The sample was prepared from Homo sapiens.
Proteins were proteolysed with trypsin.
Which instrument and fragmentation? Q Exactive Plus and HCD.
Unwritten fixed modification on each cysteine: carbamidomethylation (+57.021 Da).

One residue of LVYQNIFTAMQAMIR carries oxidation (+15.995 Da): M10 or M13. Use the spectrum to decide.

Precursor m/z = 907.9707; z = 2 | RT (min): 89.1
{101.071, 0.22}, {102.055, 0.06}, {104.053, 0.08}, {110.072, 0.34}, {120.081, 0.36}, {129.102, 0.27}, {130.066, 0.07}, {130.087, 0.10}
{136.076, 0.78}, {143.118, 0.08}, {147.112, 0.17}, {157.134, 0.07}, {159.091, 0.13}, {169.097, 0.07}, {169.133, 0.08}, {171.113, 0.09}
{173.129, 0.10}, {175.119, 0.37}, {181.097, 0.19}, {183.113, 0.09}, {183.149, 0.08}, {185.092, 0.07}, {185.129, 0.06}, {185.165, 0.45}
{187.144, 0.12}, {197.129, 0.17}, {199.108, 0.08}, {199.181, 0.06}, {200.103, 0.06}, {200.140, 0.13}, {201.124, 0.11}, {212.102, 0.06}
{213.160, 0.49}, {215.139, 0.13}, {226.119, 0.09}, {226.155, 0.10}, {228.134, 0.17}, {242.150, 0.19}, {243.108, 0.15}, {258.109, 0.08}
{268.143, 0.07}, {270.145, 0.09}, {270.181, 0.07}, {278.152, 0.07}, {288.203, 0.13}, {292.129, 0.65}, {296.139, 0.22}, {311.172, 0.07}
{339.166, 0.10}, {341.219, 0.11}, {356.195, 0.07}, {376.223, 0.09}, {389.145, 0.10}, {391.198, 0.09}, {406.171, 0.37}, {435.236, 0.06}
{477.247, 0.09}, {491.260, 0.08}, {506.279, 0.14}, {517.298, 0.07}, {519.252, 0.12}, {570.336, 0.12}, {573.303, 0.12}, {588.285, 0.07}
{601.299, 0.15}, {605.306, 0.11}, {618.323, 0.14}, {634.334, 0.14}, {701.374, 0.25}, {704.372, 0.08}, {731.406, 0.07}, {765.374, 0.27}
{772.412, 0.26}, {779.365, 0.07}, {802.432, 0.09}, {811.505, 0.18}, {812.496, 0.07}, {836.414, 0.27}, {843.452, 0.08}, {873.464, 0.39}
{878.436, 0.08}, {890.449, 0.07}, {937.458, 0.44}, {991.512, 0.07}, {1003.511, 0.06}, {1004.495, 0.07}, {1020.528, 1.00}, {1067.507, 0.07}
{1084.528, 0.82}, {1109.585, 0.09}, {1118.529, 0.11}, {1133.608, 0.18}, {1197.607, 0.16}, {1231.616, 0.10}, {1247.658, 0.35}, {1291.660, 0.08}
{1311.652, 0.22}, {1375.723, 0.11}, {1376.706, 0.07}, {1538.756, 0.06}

Modification at M13 explains y3 at 435.236, y4 at 506.279 and y5 at 634.334; modification at M10 does not. The site is M13, that is, LVYQNIFTAMQAM[Oxidation]IR.

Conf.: 99%
Peak identities:
imm. Q: 101.071
imm. M: 104.053
imm. F: 120.081
imm. Y: 136.076
y1: 175.119
a2: 185.165
b2: 213.160
y2: 288.203
internal QNI: 356.195
b3: 376.223
internal VYQ: 391.198
internal YQN: 406.171
y3: 435.236
y4: 506.279
internal YQNI: 519.252
y5-CH4SO: 570.336
b5-NH3: 601.299
b5: 618.323
y5: 634.334
y6-CH4SO: 701.374
b6: 731.406
y6: 765.374
y7-CH4SO: 772.412
y7: 836.414
y8-CH4SO: 873.464
y8: 937.458
y9-CH4SO: 1020.528
y9-NH3: 1067.507
y9: 1084.528
y10-CH4SO: 1133.608
y10: 1197.607
y11-CH4SO: 1247.658
b11-H2O: 1291.660
y11: 1311.652